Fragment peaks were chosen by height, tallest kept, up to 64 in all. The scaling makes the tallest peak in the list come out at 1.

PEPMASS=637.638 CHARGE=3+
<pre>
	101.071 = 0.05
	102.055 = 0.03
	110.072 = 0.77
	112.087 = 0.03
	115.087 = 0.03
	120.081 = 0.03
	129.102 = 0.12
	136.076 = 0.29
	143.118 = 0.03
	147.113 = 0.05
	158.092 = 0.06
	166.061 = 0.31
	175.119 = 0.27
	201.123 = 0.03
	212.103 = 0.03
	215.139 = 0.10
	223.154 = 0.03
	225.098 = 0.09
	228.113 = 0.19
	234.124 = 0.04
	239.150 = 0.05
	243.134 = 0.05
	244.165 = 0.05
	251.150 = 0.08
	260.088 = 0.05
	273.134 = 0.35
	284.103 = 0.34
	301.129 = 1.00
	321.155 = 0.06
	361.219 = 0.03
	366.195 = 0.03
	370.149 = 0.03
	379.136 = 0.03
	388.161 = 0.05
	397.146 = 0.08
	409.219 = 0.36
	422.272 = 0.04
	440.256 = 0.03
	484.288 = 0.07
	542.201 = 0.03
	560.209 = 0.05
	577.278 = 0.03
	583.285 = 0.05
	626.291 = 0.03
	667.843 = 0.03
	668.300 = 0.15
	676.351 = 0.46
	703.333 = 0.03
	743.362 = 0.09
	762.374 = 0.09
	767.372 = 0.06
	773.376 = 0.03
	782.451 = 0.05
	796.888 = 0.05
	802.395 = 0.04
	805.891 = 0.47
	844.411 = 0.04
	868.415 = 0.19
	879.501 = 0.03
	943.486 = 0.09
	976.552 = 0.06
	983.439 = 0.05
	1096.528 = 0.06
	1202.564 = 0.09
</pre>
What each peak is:
175.119  y1
409.219  y3
668.300  y6
767.372  y7
868.415  y8
983.439  y9
1096.528  y10
676.351  y12++
762.374  y14++
805.891  y15++
583.285  y16+++
301.129  b2
388.161  b3
560.209  b5
158.092  y1-NH3
321.155  y2-NH3
667.843  y12-NH3++
796.888  y15-H2O++
370.149  b3-H2O
542.201  b5-H2O
273.134  a2
201.123  TV internal
225.098  HS internal
260.088  SGD internal
397.146  HSGD internal
484.288  DVRL internal
110.072  H immonium
112.087  R-NH3 immonium
136.076  Y immonium
Plausible peptides:
#1 YHSGDVRLDTVGSDAYR, probability 99%
Formula: C81H123N25O29 | Calculated mass: 1909.8919 Da | Bonds covered: 11 of 16 | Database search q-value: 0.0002

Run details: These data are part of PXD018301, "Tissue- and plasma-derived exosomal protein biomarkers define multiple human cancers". The study's record names Homo sapiens and Mus musculus. Experimental condition: strain: Pan02 (pancreatic cancer cell line); material: exosomes from cell culture supernatant; extract: sequential ultracentrifugation, tryptic digest. Peptides were produced with trypsin as the protease. Peptide fragmentation: HCD.